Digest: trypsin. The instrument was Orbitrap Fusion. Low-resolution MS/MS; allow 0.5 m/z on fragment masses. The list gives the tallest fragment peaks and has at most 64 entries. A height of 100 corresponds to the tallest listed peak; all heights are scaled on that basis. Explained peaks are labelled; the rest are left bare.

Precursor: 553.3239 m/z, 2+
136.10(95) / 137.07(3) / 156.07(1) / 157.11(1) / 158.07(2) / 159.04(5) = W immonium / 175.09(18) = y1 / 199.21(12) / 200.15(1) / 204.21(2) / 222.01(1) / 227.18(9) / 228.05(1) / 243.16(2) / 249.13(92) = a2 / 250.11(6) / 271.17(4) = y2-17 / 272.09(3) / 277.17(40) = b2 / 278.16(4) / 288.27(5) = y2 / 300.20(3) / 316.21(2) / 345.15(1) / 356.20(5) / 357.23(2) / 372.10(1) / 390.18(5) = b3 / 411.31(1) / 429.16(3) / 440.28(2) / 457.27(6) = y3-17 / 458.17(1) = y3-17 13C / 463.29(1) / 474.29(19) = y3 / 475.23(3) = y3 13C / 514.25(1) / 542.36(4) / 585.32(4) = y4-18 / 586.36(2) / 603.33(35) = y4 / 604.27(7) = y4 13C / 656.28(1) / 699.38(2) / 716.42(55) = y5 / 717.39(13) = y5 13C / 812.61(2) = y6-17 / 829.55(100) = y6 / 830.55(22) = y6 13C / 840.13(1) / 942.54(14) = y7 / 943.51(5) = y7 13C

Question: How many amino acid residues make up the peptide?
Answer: 8 residues.

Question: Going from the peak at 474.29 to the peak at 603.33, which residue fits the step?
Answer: The separation is 129.04, consistent with glutamate (E) at residue mass 129.04.

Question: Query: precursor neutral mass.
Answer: 1104.633 Da, i.e. (m/z − 1.00728) × 2.

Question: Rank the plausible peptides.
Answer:
* YLLLEWLR | 99%

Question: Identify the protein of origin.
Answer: Linear gramicidin synthetase subunit D (mps2, Q3L891), residues 2165 to 2172.

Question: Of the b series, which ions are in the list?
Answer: b2 and b3.

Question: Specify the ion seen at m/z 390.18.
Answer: Ion b3 is the peak at m/z 390.18: the first 3 residues (YLL), charge 1+.

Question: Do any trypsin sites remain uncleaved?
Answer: There are none.